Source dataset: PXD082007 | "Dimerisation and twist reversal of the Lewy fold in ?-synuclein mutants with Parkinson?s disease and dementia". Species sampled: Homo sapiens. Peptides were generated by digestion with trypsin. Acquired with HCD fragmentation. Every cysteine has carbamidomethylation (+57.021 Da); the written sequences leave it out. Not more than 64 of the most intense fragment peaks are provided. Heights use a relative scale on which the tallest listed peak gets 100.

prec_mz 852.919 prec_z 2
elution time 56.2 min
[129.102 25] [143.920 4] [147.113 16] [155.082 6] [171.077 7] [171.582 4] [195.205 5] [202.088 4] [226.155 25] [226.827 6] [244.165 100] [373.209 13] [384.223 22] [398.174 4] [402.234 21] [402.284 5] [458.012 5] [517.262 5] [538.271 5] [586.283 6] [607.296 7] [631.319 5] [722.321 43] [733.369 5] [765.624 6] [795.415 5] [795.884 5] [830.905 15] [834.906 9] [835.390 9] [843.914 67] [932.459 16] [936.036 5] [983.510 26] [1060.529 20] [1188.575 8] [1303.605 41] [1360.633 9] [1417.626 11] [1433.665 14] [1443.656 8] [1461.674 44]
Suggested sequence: (pyro)-QQGPGRDPLQQDGTPK 99%
Mods: cyclisation to pyroglutamate on the N-terminus | Formula: C71H113N23O26 | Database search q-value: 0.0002 | Protein match: Protein piccolo (PCLO, Q9Y6V0) | Organism: Homo sapiens | Precursor neutral mass: 1703.823 Da | Order not fixed by the main ion series: Q1-Q2, G3-R6, P8-L9
Ion assignments: 129.102 is y1-H2O+, 147.113 is y1+, 155.082 is int. GP, 226.155 is y2-H2O+, 244.165 is y2+, 384.223 is y4-H2O+, 402.234 is y4+, 517.262 is y5+, 586.283 is b11-NH3++, 607.296 is b6+, 722.321 is b7+, 733.369 is y14++, 843.914 is precursor-H2O++, 932.459 is b9+, 983.510 is y9+, 1188.575 is b11+, 1303.605 is b12+, 1360.633 is b13+, 1443.656 is b14-H2O+, 1461.674 is b14+